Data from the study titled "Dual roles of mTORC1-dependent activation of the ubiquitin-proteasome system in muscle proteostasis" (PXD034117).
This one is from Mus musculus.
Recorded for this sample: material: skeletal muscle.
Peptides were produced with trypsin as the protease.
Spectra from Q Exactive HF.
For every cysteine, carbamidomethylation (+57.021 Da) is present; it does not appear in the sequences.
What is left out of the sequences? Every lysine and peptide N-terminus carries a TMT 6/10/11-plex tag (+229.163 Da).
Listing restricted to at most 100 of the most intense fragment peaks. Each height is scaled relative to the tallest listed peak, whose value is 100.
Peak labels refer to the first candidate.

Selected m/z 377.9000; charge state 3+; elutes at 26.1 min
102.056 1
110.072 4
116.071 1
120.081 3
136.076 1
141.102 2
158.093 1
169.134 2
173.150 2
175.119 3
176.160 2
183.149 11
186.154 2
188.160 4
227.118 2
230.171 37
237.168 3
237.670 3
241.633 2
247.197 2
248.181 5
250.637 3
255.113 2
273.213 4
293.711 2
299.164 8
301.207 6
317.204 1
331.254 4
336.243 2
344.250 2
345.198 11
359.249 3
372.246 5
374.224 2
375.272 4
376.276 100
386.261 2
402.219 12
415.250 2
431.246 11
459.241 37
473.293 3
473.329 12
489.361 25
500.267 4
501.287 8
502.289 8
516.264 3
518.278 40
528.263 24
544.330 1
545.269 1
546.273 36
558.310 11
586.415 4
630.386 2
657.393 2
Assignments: y1 +K 376.28, y2 +I 489.36, y3 +P 586.42, y3^2+ 293.71, b1 +D 345.20, b2 +G 402.22, b3 +G 459.24, b4 +S 546.27, y1-NH3 359.25, b4-H2O 528.26, a1 317.20, a2 374.22, a3 431.25, a4 518.28, whole tag 230.17
Best hit: DGGSPIK (secure, 99%)
Modified residues: only the fixed ones
Precursor error: +7.1 ppm
Cleavages seen: 6 of 6
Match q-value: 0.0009
Source protein: Titin (Ttn, A2ASS6)
Order not fixed by the main ion series: none